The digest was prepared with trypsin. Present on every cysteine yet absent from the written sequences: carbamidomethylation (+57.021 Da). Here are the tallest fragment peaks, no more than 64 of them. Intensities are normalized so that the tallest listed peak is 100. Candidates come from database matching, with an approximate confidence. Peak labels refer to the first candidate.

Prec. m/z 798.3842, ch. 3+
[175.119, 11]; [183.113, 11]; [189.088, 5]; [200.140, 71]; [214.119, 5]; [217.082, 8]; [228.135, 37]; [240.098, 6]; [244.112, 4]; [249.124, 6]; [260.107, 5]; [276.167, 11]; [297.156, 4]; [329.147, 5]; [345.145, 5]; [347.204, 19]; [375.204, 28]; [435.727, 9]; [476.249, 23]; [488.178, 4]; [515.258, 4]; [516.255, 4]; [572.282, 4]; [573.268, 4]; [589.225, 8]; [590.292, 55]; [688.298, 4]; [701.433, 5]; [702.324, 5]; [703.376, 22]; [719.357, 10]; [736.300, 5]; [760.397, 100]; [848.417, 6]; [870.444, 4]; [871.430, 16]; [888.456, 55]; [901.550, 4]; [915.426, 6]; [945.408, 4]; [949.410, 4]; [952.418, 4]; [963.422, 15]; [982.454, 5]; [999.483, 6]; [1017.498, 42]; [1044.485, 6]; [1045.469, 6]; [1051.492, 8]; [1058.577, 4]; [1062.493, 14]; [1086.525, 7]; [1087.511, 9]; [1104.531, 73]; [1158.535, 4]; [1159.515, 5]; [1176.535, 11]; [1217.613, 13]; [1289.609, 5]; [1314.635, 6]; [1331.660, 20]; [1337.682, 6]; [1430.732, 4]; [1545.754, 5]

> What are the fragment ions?
y1	175.119
y2	276.167
y3	347.204
y5	590.292
y6	703.376
y7	760.397
y8	888.456
y9	1017.498
y10	1104.531
y11	1217.613
y12	1331.660
y13	1430.732
y14	1545.754
b2	228.135
b3	375.204
b4	476.249
b6	719.357
b8	963.422
b9	1062.493
b10	1176.535
b11	1289.609
y5-H2O	572.282
y5-NH3	573.268
y8-H2O	870.444
y8-NH3	871.430
y8-H2O²⁺	435.727
y9-H2O	999.483
y10-H2O	1086.525
y10-NH3	1087.511
y12-NH3	1314.635
b5-H2O	515.258
b6-NH3	702.324
b8-H2O	945.408
b9-H2O	1044.485
b9-NH3	1045.469
b10-NH3	1159.515
a2	200.140
internal SE-CO	189.088
internal VN	214.119
internal SE	217.082
internal FT	249.124
internal DVN	329.147
internal GWED	488.178

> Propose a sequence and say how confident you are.
NLFTGWEDVNLSEQGINEATR
Probability correct: 99%
Other candidates: none

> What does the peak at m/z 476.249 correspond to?
The peak at m/z 476.249 comes from b4, that is, the first 4 residues (NLFT), charge 1+.

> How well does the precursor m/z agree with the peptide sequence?
The deviation from the calculated m/z of 798.3838 is +0.5 ppm.

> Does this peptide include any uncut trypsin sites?
Missed sites: 0.